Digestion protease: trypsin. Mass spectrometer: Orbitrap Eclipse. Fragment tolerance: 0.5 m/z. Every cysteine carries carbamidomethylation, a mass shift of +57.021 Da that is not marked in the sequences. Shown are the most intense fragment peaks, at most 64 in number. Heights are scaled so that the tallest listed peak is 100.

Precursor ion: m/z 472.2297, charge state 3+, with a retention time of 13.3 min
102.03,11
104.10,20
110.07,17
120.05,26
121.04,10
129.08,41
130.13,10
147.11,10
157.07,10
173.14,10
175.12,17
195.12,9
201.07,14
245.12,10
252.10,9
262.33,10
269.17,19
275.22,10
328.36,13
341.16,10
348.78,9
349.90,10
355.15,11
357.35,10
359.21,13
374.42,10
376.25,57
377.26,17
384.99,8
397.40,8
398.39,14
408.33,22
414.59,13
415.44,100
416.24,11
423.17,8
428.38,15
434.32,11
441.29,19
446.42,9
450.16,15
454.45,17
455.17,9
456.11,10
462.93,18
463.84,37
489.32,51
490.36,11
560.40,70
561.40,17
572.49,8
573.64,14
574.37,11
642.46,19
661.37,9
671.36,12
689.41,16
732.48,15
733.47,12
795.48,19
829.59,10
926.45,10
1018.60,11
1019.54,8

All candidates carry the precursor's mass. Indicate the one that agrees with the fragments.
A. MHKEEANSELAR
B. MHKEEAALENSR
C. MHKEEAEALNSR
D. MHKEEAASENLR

The answer is C. Match counts for b and y ions: 11 for A, 11 for B, 16 for C and 8 for D.

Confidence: firm
Peaks accounted for: immonium M 104.10, immonium H 110.07, y1 175.12, y2 262.33, b2 269.17, b5^2 328.36, y3-17 359.21, y3 376.25, y3 M+1 377.26, b7^2 428.38, b8^2 463.84, y4 489.32, y4 M+1 490.36, y5 560.40, y5 M+1 561.40, y11^2 642.46, y6 689.41, b8 926.45, y9 1018.60, y9 M+1 1019.54